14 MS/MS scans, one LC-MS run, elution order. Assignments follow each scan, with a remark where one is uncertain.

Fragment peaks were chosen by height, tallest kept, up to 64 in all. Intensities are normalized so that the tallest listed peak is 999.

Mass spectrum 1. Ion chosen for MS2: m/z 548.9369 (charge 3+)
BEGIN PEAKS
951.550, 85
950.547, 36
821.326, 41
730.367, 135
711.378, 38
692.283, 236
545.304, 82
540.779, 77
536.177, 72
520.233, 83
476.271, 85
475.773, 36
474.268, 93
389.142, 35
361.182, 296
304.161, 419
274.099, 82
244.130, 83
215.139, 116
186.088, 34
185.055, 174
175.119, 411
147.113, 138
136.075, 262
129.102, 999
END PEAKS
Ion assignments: [(175.119, "y1 +R"), (304.161, "y2 +E"), (520.233, "y4 +TD"), (692.283, "y6 +GN[Deamidated]"), (821.326, "y7 +E"), (730.367, "y13(2+)"), (186.088, "b2 +AN"), (711.378, "b7")]
Peptide call: ANGNRVVLEGN[Deamidated]TDER - 0.98
Theoretical neutral mass: 1643.7863 Da
Explained intensity: 34%
Bonds covered: 7 of 14
Observed mass: 1643.789 Da

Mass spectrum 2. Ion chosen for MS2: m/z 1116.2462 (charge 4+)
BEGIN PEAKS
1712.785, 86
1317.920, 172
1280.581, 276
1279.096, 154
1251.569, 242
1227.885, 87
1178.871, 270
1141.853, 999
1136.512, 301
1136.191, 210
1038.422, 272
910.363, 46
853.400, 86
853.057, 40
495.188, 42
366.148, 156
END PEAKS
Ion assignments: [(1251.569, "y10"), (1279.096, "y22(2+)"), (853.057, "y22(3+)"), (1141.853, "y31(3+)"), (366.148, "b3 +MYA"), (495.188, "b4 +E"), (910.363, "b8"), (1038.422, "b9 +Q")]
Peptide call: MYAEQSAEQPQGGAQ[Deamidated]QQAEPEAKHDDVVDAEFEEVKDNNK selected as M+1 - 0.10; MYAEQSAEQPQGGAQQQ[Deamidated]AEPEAKHDDVVDAEFEEVKDNNK selected as M+1 - 0.10; MYAEQSAEQPQGGAQQ[Deamidated]QAEPEAKHDDVVDAEFEEVKDNNK selected as M+1 - 0.10; MYAEQSAEQPQGGAQQQAEPEAKHDDVVDAEFEEVKDNNK selected as M+2 - 0.10
Deamidation and a 13C precursor both add about 1 Da.
Observed mass: 4460.956 Da (M+1 peak)

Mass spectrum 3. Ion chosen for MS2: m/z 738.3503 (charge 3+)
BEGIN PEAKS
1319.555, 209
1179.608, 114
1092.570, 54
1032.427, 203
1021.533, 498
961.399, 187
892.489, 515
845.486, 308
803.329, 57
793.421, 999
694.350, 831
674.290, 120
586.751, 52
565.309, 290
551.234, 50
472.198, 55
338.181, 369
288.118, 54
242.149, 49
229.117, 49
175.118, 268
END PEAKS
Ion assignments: [(175.118, "y1 +R"), (338.181, "y2 +Y"), (565.309, "y4 +QV"), (694.350, "y5 +E"), (793.421, "y6 +V"), (892.489, "y7 +V"), (1021.533, "y8 +E"), (1092.570, "y9 +A"), (1179.608, "y10 +S"), (674.290, "b6"), (803.329, "b7 +E"), (961.399, "b9 +TG"), (1032.427, "b10 +A"), (1319.555, "b13 +SAE"), (472.198, "b9-H2O(2+)"), (551.234, "b11-H2O(2+)"), (586.751, "b12-H2O(2+)"), (229.117, "EV internal"), (288.118, "ETG internal")]
Peptide call: AREMADETGASAEVVEQVYR selected as M+2 - 0.99
Theoretical neutral mass: 2210.0274 Da
Explained intensity: 93%
Bonds covered: 12 of 19
Observed mass: 2212.029 Da (M+2 peak)

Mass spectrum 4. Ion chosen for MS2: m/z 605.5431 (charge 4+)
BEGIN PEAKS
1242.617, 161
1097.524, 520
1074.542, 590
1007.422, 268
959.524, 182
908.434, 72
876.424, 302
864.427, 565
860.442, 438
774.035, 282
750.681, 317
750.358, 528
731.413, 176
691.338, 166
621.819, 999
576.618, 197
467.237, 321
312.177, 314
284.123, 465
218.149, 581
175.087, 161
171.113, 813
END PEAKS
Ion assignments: [(218.149, "y2 +AK"), (731.413, "y6"), (860.442, "y7 +E"), (959.524, "y8 +V"), (1074.542, "y9 +D"), (1242.617, "y11 +PA"), (621.819, "y11(2+)"), (750.358, "y20(3+)"), (774.035, "y21(3+) +A"), (171.113, "b2 +VA"), (284.123, "PAD internal")]
Peptide call: VASN[Deamidated]GGKDWFNPADVEIERDAK - 0.75; VASNGGKDWFN[Deamidated]PADVEIERDAK - 0.10
Observed mass: 2418.143 Da

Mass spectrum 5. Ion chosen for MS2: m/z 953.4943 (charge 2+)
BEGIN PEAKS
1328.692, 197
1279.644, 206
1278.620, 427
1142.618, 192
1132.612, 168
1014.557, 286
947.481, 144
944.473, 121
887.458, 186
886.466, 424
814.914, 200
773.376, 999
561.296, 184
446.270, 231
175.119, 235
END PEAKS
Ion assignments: [(175.119, "y1 +R"), (446.270, "y4 +ASL"), (561.296, "y5 +D"), (773.376, "y7 +PD"), (886.466, "y8 +L"), (1014.557, "y9 +K"), (1142.618, "y10 +Q"), (1328.692, "y11 +W"), (814.914, "y14(2+) +TQA"), (1132.612, "b9"), (944.473, "p-NH3(2+)")]
Peptide call: YLTQAWQKLPDDASLR selected as M+1 - 0.99
Theoretical neutral mass: 1903.9792 Da
Explained intensity: 77%
Bonds covered: 9 of 15
Observed mass: 1904.974 Da (M+1 peak)

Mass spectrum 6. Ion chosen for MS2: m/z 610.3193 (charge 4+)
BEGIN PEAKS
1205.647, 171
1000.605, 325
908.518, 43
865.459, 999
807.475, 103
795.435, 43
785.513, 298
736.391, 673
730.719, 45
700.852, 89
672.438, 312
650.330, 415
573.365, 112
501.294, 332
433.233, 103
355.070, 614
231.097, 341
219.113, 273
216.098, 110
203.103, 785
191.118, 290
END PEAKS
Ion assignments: [(865.459, "y7"), (433.233, "y7(2+)"), (650.330, "y11(2+)"), (700.852, "y12(2+) +T"), (736.391, "y19(3+)"), (231.097, "b2 +TE"), (795.435, "b7"), (908.518, "b8 +L"), (203.103, "a2"), (191.118, "FA-CO internal"), (219.113, "FA internal")]
Peptide call: TEPRPLTLETPAEHPFAEFVR selected as M+1 - 0.90
Theoretical neutral mass: 2436.2438 Da
Explained intensity: 63%
Bonds covered: 6 of 20
Observed mass: 2437.248 Da (M+1 peak)

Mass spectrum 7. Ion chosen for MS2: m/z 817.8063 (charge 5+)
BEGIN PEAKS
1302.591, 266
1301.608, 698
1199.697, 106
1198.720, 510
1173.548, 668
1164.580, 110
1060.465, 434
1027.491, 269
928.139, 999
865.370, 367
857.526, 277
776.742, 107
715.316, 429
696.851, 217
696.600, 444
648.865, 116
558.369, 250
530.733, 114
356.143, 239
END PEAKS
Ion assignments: [(558.369, "y5"), (857.526, "y8 +AEV"), (1199.697, "y12"), (648.865, "y13(2+) +P"), (1164.580, "y23(2+)"), (776.742, "y23(3+)"), (928.139, "y27(3+)"), (1060.465, "b10"), (530.733, "b10(2+)"), (1173.548, "b11 +I"), (1301.608, "b12 +Q"), (356.143, "PEE internal")]
Peptide call: C[Carbamidomethyl]MANALRDAGIQPEEVSYINAHGTSTPAGDVAEVAAIKR selected as M+2 - 0.55
Observed mass: 4083.995 Da (M+2 peak)

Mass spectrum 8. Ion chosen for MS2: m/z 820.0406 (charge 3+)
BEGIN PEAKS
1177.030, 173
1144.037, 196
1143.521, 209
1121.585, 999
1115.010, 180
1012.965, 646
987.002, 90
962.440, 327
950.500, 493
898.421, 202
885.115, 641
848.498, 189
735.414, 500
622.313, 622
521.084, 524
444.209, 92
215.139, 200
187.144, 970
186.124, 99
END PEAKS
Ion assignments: [(622.313, "y5"), (962.440, "y17(2+)"), (1012.965, "y18(2+) +T"), (1115.010, "y20(2+) +GF"), (1143.521, "y21(2+) +G")]
Peptide call: NGGGFTEEITRDSGEGLDGFGWR selected as M+1 - 0.60
Observed mass: 2457.100 Da (M+1 peak)

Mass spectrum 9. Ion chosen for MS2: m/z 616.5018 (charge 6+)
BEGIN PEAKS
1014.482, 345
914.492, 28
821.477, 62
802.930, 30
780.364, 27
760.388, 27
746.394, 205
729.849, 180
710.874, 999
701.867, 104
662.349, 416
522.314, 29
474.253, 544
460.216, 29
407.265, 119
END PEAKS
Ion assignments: [(780.364, "y8"), (1014.482, "y10 +PH"), (662.349, "y13(2+) +PVL"), (710.874, "y14(2+) +P"), (474.253, "y14(3+)"), (746.394, "y15(2+) +A"), (802.930, "y16(2+) +I"), (701.867, "y14-H2O(2+)"), (460.216, "b5-H2O"), (914.492, "b19-NH3(2+)"), (407.265, "PPVL internal")]
Peptide call: TTGAFIVIDRLTNGTVGAGMIIAPPVLPHGSTGHHGK selected as M+1 - 0.55; TTGAFIVIDRLTN[Deamidated]GTVGAGMIIAPPVLPHGSTGHHGK - 0.05
Deamidation and a 13C precursor both add about 1 Da.
Observed mass: 3692.967 Da (M+1 peak)

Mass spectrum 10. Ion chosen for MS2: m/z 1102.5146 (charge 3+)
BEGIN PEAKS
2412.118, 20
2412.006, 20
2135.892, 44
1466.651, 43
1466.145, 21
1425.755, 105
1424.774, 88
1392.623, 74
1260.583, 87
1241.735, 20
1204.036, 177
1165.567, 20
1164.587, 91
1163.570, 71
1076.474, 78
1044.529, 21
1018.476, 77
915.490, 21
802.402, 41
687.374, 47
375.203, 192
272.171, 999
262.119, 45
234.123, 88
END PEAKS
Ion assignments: [(272.171, "y2 +PR"), (1018.476, "y18(2+)"), (1204.036, "y22(2+)"), (1260.583, "y23(2+) +L"), (1392.623, "y25(2+) +TY"), (1466.145, "y26(2+) +F"), (262.119, "b2 +NF"), (375.203, "b3 +L"), (234.123, "a2"), (1466.651, "y26(2+) 13C")]
Peptide call: NFLFTYLGQAN[Deamidated]GEFTQRPDAQMPAGYDPR - 0.80; NFLFTYLGQ[Deamidated]ANGEFTQRPDAQMPAGYDPR - 0.05
Localization is not certain.
Observed mass: 3304.522 Da

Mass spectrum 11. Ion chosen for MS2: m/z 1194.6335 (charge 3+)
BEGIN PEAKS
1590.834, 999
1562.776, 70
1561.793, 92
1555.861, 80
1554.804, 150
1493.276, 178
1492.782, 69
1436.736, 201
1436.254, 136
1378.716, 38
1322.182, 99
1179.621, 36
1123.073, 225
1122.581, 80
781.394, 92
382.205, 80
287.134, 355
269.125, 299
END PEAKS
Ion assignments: [(781.394, "y6"), (1561.793, "y14"), (1122.581, "y20(2+)"), (1322.182, "y24(2+)"), (1378.716, "y25(2+) +L"), (1436.254, "y26(2+) +D"), (1492.782, "y27(2+) +I"), (1590.834, "y29(2+) +PV"), (287.134, "b3 +GQT"), (269.125, "b3-H2O"), (382.205, "b4-H2O"), (1555.861, "b30-H2O(2+)"), (1123.073, "y20(2+) 13C"), (1493.276, "y27(2+) 13C")]
Peptide call: GQTLPVIDLSQAIGMRPLQPGPDSTIIVTEYNR selected as M+2 - 0.80; GQTLPVIDLSQAIGMRPLEPGPNSTIIVTEYNR selected as M+2 - 0.05
Another sequence also explains some of the peaks.
Observed mass: 3580.879 Da (M+2 peak)

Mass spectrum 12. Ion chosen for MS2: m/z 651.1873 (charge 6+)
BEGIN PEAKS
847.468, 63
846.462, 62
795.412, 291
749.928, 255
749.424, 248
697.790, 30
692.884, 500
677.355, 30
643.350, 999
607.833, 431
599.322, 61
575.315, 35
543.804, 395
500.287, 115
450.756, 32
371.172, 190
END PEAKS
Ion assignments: [(450.756, "y7(2+)"), (500.287, "y8(2+) +V"), (543.804, "y9(2+) +S"), (607.833, "y10(2+) +Q"), (643.350, "y11(2+) +A"), (692.884, "y12(2+) +V"), (749.424, "y13(2+) +L"), (846.462, "y22(3+)"), (599.322, "y10-NH3(2+)"), (749.928, "y13(2+) 13C")]
Peptide call: QM[Oxidation]GVPVHINIEEIRKPELDGMLVAQSVAQQLERR selected as M+2 - 0.35; QMGVPVHINIEEIRKPELDGM[Oxidation]LVAQSVAQQLERR selected as M+2 - 0.20
Localization is not certain.
Observed mass: 3901.080 Da (M+2 peak)

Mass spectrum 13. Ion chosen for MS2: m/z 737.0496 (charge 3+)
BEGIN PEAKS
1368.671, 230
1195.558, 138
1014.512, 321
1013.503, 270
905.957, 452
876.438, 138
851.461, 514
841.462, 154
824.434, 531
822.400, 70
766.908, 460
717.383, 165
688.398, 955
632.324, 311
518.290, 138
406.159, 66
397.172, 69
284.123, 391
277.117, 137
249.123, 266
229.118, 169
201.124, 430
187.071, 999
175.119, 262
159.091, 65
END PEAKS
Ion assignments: [(175.119, "y1 +R"), (518.290, "y4 +Q[Deamidated]TL"), (688.398, "y6 +GI"), (851.461, "y7 +Y"), (1014.512, "y8 +Y"), (1368.671, "y12"), (905.957, "y16(2+)"), (229.118, "b2 +DL"), (841.462, "b8"), (201.124, "a2"), (187.071, "AD internal"), (284.123, "PAD internal")]
Peptide call: DLLGTLEVPADAYYGIQ[Deamidated]TLR - 0.85
Theoretical neutral mass: 2208.1314 Da
Explained intensity: 65%
Bonds covered: 8 of 19
Observed mass: 2208.127 Da

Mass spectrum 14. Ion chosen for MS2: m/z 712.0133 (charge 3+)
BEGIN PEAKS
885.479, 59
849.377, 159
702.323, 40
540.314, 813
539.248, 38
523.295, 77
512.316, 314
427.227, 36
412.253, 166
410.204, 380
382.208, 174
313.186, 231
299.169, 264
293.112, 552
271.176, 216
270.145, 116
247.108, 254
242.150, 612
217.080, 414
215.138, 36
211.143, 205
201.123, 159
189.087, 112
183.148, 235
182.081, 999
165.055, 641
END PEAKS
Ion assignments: [(182.081, "y1 +Y"), (242.150, "b2 +LQ"), (313.186, "b3 +A"), (540.314, "b6 +AGV"), (885.479, "b9 +PTF"), (293.112, "y2-H2O"), (512.316, "a6"), (189.087, "SE-CO internal"), (201.123, "SL internal"), (215.138, "LT internal"), (217.080, "SE internal"), (299.169, "AAGV internal")]
Peptide call: LQAAGVPTFC[Carbamidomethyl]LTEFSLSEY selected as M+1 - 0.90
Theoretical neutral mass: 2132.0136 Da
Explained intensity: 63%
Bonds covered: 5 of 18
Observed mass: 2133.018 Da (M+1 peak)

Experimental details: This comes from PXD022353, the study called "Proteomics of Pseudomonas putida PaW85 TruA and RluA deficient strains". The origin of the sample is Pseudomonas putida KT2440. Recorded for this sample: strain: PaW85 (KT2440 isogenic); material: whole cells; genotype: truA deletion; medium: M9 glucose + casamino acids; time: mid-log phase. Proteins were proteolysed with trypsin. The mass spectrometer used for acquisition was LTQ Orbitrap XL.